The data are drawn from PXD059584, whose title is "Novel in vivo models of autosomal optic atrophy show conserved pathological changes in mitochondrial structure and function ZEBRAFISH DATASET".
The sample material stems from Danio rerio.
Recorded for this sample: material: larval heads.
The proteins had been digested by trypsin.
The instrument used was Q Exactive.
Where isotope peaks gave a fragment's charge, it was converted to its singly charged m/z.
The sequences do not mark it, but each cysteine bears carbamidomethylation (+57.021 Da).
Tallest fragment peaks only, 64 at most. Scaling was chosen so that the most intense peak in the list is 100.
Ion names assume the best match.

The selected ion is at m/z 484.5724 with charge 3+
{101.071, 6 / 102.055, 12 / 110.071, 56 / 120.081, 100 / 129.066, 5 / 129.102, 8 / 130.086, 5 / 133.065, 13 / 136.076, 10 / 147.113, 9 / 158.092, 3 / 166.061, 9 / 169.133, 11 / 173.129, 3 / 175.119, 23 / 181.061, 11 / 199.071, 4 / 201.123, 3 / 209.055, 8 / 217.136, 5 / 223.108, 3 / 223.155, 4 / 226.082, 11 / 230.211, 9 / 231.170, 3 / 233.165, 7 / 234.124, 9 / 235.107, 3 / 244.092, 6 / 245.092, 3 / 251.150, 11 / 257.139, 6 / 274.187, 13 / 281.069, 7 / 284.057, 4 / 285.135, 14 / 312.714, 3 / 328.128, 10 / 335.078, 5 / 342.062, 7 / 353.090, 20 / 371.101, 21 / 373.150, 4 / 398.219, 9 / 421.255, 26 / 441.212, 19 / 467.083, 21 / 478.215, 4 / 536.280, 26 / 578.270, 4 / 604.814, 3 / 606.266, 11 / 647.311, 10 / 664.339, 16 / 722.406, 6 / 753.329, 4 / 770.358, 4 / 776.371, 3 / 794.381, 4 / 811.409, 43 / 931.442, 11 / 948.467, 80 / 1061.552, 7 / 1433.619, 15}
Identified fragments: 101.071 [imm Q] | 102.055 [a1] | 110.071 [imm H] | 120.081 [imm F] | 158.092 [y1-NH3] | 175.119 [y1] | 223.155 [int(IH-CO)] | 226.082 [b2-H2O] | 244.092 [b2] | 251.150 [int(IH)] | 257.139 [int(HF-CO)] | 274.187 [y2] | 285.135 [int(HF)] | 373.150 [b3-H2O] | 398.219 [int(FIH)] | 421.255 [y3] | 536.280 [y4] | 604.814 [y9^2] | 647.311 [y5-NH3] | 664.339 [y5] | 770.358 [b6-H2O] | 794.381 [y6-NH3] | 811.409 [y6] | 931.442 [y7-NH3] | 948.467 [y7] | 1061.552 [y8]
Peptide candidates: {"ENFIHFQDFVR": "99%"}
Molecular formula: C68H94N18O18
Precursor mass error: -2.7 ppm
Share of listed intensity explained: 62%
Cleavages seen: 9 of 10
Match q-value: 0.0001
Observed mass: 1450.695 Da